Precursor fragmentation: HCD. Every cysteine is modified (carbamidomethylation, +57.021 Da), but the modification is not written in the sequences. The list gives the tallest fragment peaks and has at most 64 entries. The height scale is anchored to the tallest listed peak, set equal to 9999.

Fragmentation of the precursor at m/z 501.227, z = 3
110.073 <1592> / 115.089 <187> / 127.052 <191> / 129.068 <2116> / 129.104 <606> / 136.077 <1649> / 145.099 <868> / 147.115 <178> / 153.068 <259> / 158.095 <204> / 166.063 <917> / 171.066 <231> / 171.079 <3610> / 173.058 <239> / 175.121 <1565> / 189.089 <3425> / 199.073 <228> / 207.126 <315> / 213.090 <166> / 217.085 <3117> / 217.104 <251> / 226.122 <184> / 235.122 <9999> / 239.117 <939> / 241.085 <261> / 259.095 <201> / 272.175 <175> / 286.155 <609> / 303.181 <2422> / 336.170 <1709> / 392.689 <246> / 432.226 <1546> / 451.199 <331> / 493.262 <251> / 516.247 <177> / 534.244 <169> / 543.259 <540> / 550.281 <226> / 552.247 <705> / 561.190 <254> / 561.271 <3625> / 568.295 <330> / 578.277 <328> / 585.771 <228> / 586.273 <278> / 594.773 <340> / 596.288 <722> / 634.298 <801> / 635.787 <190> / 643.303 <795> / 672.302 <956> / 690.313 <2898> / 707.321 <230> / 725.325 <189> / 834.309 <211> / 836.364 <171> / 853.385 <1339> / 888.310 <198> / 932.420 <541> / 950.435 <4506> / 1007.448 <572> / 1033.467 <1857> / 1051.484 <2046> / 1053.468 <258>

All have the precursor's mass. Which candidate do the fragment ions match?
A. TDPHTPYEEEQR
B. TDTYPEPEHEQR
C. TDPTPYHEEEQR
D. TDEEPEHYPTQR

A; TDPHTPYEEEQR.

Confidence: high
Annotated peaks: 110.073 -> H immonium; 136.077 -> Y immonium; 158.095 -> y1-NH3; 175.121 -> y1; 189.089 -> a2; 199.073 -> b2-H2O; 207.126 -> internal-PH-CO; 213.090 -> internal-DP; 217.085 -> b2; 235.122 -> internal-PH; 239.117 -> internal-HT; 241.085 -> internal-EE-H2O; 259.095 -> internal-EE; 286.155 -> y2-NH3; 303.181 -> y2; 336.170 -> internal-PHT; 432.226 -> y3; 451.199 -> b4; 543.259 -> y4-H2O; 552.247 -> b5; 561.271 -> y4; 585.771 -> y9-H2O++; 586.273 -> y9-H2O++ isotope; 594.773 -> y9++; 596.288 -> internal-PHTPY; 634.298 -> y10-H2O++; 643.303 -> y10++; 672.302 -> y5-H2O; 690.313 -> y5; 853.385 -> y6; 932.420 -> y7-H2O; 950.435 -> y7; 1033.467 -> y8-H2O; 1051.484 -> y8